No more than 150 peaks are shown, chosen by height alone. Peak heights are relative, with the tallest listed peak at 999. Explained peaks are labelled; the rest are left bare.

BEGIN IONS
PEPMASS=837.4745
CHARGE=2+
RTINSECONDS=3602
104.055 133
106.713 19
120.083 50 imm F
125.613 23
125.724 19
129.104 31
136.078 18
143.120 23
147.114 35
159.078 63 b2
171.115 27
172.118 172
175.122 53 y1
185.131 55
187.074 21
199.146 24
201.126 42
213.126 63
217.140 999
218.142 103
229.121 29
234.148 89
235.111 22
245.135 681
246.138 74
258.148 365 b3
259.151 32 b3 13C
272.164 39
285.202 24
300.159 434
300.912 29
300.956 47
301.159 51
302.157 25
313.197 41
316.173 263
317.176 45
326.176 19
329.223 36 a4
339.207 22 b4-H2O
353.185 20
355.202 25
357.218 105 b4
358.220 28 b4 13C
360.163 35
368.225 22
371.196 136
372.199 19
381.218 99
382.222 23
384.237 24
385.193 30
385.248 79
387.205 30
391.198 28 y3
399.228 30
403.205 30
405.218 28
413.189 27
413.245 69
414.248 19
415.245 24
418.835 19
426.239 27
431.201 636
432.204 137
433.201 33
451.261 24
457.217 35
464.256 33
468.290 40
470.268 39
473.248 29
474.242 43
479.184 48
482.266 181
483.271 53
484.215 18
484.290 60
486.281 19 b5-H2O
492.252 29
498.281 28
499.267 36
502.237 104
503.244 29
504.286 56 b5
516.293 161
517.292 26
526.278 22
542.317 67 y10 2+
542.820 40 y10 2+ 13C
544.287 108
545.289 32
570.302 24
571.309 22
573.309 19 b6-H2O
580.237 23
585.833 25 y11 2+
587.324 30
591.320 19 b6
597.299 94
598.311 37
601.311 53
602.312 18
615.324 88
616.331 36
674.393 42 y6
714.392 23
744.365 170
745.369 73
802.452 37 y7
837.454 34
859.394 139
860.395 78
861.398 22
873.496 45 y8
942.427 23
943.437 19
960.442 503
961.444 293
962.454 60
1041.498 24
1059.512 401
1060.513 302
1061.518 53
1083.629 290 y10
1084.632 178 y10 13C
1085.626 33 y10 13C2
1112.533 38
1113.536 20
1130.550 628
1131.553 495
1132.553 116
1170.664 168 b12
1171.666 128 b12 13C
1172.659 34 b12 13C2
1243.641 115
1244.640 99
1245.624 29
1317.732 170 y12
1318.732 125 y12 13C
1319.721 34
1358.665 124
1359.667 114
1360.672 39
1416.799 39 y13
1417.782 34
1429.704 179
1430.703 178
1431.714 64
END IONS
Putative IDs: {"SAVVFSPLAQGLLTDR": 0.99}
PTMs: none
Formula: C75H124N20O23
Precursor mass error: +11.7 ppm
Cleavages seen: 11 of 15
Protein: Aldo/keto reductase (KIJ07_03315, A0ABS7V260)
Precursor neutral mass: 1672.934 Da
Looks chimeric with: MLADIAVTDFDTFSK (2+, m/z 837.42): y1 147.114, y2 234.148, b2 245.135, b3 316.173, y3 381.218, b4 431.201, y4 482.266, b5 544.287, y5 597.299, b6 615.324, b7 714.392, y6 744.365, y7 859.394, y8 960.442, y9 1059.512, y10 1130.550, y11 1243.641, y12 1358.665, y13 1429.704

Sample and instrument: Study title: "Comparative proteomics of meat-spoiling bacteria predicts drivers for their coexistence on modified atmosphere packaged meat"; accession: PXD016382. Conditions of this sample: material: bacterial cells; medium: meat simulation medium; time: exponential growth phase. Protein cleavage by trypsin. How were the spectra acquired? On Q Exactive HF-X, using HCD.